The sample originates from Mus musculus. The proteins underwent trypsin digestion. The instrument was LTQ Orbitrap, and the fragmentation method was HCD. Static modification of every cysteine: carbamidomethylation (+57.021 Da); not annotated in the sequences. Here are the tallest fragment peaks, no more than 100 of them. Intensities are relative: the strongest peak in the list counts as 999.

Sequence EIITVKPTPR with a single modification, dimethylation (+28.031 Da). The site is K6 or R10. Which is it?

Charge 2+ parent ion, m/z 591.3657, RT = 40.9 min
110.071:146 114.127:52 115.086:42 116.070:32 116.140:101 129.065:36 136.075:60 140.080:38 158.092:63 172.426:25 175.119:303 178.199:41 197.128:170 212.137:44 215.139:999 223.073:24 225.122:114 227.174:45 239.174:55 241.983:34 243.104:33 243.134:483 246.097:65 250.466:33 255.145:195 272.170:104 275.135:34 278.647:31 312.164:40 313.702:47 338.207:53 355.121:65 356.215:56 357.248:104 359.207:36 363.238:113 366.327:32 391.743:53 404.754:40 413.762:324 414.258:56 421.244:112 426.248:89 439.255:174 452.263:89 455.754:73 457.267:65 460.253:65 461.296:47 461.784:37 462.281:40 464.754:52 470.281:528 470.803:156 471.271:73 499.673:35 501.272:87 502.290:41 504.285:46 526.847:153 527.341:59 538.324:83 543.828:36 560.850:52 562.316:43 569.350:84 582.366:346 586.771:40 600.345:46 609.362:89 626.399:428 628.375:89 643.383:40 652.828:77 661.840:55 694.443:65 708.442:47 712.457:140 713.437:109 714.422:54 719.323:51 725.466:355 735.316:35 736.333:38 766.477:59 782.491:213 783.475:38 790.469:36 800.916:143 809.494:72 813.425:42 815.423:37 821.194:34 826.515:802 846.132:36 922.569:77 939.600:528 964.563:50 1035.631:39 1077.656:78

Checked against y1 at 175.119, y2 at 272.170 and b6 at 712.457: K6 fits, no fit for R10. The modified site is K6, giving EIITVK[+28.0313]PTPR.

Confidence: 90%
Labelled peaks: {"y1-NH3": 158.092, "y1": 175.119, "a2": 215.139, "b2-H2O": 225.122, "int(II)": 227.174, "b2": 243.134, "y2-NH3": 255.145, "y2": 272.170, "y5 2+": 313.702, "b3-H2O": 338.207, "b3": 356.215, "int(TVK[+28.0313])": 357.248, "y6 2+": 363.238, "y7-H2O 2+": 404.754, "y7 2+": 413.762, "b4-H2O": 439.255, "y4-H2O": 452.263, "b4": 457.267, "y8-H2O 2+": 461.296, "y8-NH3 2+": 461.784, "y8-NH3 2+ isotope": 462.281, "y9 2+": 526.847, "b5-H2O": 538.324, "parent-H2O 2+": 582.366, "y5-NH3": 609.362, "y5": 626.399, "b6-H2O": 694.443, "y6-NH3": 708.442, "b6": 712.457, "y6": 725.466, "y7-NH3": 809.494, "y7": 826.515, "y8-NH3": 922.569, "y8": 939.600}